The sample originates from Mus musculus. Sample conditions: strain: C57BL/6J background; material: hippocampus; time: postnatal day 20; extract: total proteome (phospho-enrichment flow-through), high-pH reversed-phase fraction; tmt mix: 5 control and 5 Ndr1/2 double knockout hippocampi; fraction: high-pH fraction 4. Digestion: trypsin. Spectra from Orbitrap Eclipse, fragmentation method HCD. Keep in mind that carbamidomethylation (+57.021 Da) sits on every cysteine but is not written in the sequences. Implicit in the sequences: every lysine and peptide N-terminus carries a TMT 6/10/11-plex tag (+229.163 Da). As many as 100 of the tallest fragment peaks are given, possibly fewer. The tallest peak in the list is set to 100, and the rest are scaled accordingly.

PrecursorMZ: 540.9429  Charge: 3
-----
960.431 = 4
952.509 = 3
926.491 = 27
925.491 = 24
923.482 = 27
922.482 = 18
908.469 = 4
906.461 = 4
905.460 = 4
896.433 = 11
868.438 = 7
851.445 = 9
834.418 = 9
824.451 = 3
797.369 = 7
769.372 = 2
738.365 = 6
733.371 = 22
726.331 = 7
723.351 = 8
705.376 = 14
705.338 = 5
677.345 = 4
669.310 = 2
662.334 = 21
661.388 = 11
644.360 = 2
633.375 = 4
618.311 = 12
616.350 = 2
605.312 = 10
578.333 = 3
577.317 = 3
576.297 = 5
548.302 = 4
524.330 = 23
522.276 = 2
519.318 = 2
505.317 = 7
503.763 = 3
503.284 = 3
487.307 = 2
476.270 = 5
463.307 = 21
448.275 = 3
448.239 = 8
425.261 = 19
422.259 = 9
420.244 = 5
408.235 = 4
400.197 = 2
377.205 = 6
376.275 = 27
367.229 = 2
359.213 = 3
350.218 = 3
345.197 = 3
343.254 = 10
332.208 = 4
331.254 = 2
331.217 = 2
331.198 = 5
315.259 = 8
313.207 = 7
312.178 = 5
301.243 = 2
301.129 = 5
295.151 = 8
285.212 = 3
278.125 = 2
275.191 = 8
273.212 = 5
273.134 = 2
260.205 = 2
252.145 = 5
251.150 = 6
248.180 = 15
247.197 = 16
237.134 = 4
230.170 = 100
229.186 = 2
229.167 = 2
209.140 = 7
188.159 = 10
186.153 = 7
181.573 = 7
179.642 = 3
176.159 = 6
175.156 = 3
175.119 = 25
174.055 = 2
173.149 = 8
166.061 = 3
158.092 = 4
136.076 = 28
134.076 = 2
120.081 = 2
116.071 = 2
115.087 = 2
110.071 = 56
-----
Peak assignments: 175.12 -> y1, 312.18 -> y2, 425.26 -> y3, 524.33 -> y4, 661.39 -> y5, 331.20 -> y5²⁺, 824.45 -> y6, 952.51 -> y8, 377.21 -> b1, 669.31 -> b3, 726.33 -> b4, 797.37 -> b5, 960.43 -> b6, 158.09 -> y1-NH3, 295.15 -> y2-NH3, 408.24 -> y3-NH3, 644.36 -> y5-NH3, 476.27 -> b2-CH4SO, 605.31 -> b3-CH4SO, 662.33 -> b4-CH4SO, 733.37 -> b5-CH4SO, 896.43 -> b6-CH4SO, 769.37 -> a5, 350.22 -> HVL internal, 400.20 -> YHV internal, 110.07 -> immonium H, 136.08 -> immonium Y, 230.17 -> cleaved tag
First choice: M(+15.99)YEGAYHVLHR
Confidence: 99%
Theoretical neutral mass: 1619.8081 Da
Mass error: -0.8 ppm
Share of listed intensity explained: 45%
Backbone bonds with an ion: 9 of 10
Measured neutral mass: 1619.807 Da
Residues whose order the peaks leave open: Y2-E3